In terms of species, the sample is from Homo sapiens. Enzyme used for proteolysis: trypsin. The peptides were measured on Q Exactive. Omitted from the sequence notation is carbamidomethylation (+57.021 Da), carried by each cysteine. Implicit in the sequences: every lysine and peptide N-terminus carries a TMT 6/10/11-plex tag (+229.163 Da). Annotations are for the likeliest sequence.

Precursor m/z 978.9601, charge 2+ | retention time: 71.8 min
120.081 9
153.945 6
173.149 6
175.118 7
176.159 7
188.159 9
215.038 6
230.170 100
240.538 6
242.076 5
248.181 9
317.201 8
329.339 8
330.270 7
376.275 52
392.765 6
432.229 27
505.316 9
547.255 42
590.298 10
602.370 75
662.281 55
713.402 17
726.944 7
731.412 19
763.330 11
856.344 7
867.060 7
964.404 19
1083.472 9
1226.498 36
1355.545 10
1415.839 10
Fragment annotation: 120.08 -> Imm-F | 230.17 -> tag ion | 317.20 -> b1 | 376.28 -> y1 | 432.23 -> b2 | 505.32 -> y2 | 547.26 -> b3 | 602.37 -> y3 | 662.28 -> b4 | 713.40 -> y4-H2O | 731.41 -> y4 | 763.33 -> b5 | 964.40 -> b7 | 1226.50 -> b9 | 1355.55 -> b10
Putative peptide: SDDDTSNFDEPEK (confidence 99%)
PTMs: only the fixed ones; Cleavages seen: 10 of 12; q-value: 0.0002; Protein match: Citron Rho-interacting kinase (CIT, O14578); Residues: 381-393; Measured neutral mass: 1955.906 Da